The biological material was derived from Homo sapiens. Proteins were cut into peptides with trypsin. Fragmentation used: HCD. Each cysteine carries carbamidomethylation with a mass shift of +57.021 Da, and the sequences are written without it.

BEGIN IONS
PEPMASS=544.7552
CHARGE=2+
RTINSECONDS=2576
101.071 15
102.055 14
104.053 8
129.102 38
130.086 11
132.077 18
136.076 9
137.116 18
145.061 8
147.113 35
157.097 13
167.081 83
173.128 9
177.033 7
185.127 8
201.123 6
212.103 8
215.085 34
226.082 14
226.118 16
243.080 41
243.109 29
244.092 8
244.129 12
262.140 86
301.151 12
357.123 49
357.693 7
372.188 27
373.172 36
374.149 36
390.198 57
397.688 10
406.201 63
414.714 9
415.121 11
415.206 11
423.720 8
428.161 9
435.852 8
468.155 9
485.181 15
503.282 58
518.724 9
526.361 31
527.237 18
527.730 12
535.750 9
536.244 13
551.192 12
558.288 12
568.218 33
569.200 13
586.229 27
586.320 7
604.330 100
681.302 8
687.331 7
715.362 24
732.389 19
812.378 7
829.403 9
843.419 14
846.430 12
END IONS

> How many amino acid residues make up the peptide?
The peptide has 9 residues.

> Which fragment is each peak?
147.113 y1, 262.140 y2, 390.198 y3, 503.282 y4, 604.330 y5, 732.389 y6, 846.430 y7, 423.720 y7²⁺, 243.080 b2, 357.123 b3, 485.181 b4, 586.229 b5, 129.102 y1-H2O, 130.086 y1-NH3, 244.129 y2-H2O, 372.188 y3-H2O, 373.172 y3-NH3, 586.320 y5-H2O, 715.362 y6-NH3, 357.693 y6-H2O²⁺, 829.403 y7-NH3, 414.714 y7-H2O²⁺, 415.206 y7-NH3²⁺, 468.155 b4-NH3, 568.218 b5-H2O, 569.200 b5-NH3, 681.302 b6-H2O, 215.085 a2, 535.750 parent-H2O²⁺, 536.244 parent-NH3²⁺, 243.109 internal NQ, 244.092 internal QD, 374.149 internal MNQ, 101.071 Q immonium, 104.053 M immonium

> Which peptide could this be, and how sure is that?
(pyro)-QMNQTLQDK [99%]